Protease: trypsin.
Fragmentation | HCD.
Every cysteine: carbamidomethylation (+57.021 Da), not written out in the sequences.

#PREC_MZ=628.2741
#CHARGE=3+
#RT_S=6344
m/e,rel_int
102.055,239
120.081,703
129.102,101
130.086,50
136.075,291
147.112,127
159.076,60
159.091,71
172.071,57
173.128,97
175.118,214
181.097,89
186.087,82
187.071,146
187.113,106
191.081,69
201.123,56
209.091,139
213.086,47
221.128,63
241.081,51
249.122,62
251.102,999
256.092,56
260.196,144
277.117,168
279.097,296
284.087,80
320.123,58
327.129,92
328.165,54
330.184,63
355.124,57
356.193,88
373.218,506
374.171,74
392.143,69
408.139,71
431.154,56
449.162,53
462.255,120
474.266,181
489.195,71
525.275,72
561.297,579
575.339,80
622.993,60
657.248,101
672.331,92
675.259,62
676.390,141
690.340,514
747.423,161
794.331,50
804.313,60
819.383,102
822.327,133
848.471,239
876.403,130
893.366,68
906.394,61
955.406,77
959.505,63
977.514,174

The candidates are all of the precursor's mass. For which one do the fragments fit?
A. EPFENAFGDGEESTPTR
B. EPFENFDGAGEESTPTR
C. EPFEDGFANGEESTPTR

Answer: C
Count of matched b and y ions: 9 for A, 9 for B and 12 for C.

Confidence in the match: 99%
Labelled peaks: 175.118 -> y1 | 373.218 -> y3 | 187.113 -> y3²⁺ | 474.266 -> y4 | 561.297 -> y5 | 690.340 -> y6 | 819.383 -> y7 | 876.403 -> y8 | 374.171 -> b3 | 675.259 -> b6 | 822.327 -> b7 | 893.366 -> b8 | 356.193 -> y3-NH3 | 672.331 -> y6-H2O | 209.091 -> b2-H2O | 657.248 -> b6-H2O | 804.313 -> b7-H2O | 102.055 -> a1 | 794.331 -> a7 | 159.076 -> int GE-CO | 172.071 -> int NG | 186.087 -> int AN | 187.071 -> int GE | 249.122 -> int FE-CO | 277.117 -> int FE | 320.123 -> int DGF | 392.143 -> int FED | 449.162 -> int FEDG | 489.195 -> int PFED | 120.081 -> imm. F
Further peaks fit a co-eluting peptide: DYETATLSDIK, charge 2, m/z 628.31; its peaks: 147.112 -> y1 | 260.196 -> y2 | 279.097 -> b2 | 408.139 -> b3 | 462.255 -> y4 | 575.339 -> y5 | 676.390 -> y6 | 747.423 -> y7 | 848.471 -> y8 | 977.514 -> y9